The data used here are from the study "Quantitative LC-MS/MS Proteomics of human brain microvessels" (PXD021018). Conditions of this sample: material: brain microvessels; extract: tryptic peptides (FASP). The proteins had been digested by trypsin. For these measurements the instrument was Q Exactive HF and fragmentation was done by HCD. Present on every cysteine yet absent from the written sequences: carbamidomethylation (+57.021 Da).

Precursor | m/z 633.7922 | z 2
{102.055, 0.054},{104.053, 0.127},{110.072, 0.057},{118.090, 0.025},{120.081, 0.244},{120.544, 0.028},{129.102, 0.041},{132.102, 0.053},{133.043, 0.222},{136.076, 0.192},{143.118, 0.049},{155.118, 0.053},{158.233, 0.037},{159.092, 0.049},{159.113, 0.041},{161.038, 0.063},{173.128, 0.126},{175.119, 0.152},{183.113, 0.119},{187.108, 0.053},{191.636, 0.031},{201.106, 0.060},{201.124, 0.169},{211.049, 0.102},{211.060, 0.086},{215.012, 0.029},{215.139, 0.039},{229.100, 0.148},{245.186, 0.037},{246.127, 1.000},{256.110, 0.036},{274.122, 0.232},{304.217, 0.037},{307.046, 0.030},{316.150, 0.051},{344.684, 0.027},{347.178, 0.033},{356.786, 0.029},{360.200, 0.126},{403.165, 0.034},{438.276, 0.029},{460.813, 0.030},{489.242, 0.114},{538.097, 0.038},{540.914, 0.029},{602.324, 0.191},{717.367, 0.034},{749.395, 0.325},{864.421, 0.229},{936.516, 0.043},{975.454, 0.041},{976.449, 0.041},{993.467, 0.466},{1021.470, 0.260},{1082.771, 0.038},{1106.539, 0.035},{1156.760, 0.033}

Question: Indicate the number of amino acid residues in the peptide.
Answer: It has 10 residues.

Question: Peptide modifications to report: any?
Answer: None to report.

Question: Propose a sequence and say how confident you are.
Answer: CLEDFIENAR
Match probability: 99%
Alternative assignments: none in contention

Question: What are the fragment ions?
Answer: 102.055 imm(E) | 120.081 imm(F) | 133.043 a1 | 175.119 y1 | 246.127 a2 | 256.110 b2-H2O | 274.122 b2 | 360.200 y3 | 403.165 b3 | 489.242 y4 | 602.324 y5 | 749.395 y6 | 864.421 y7 | 975.454 y8-H2O | 976.449 y8-NH3 | 993.467 y8 | 1106.539 y9

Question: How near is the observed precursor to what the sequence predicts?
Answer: theoretical_mz=633.7928; error=-0.9 ppm.

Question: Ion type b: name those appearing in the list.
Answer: b2 and b3.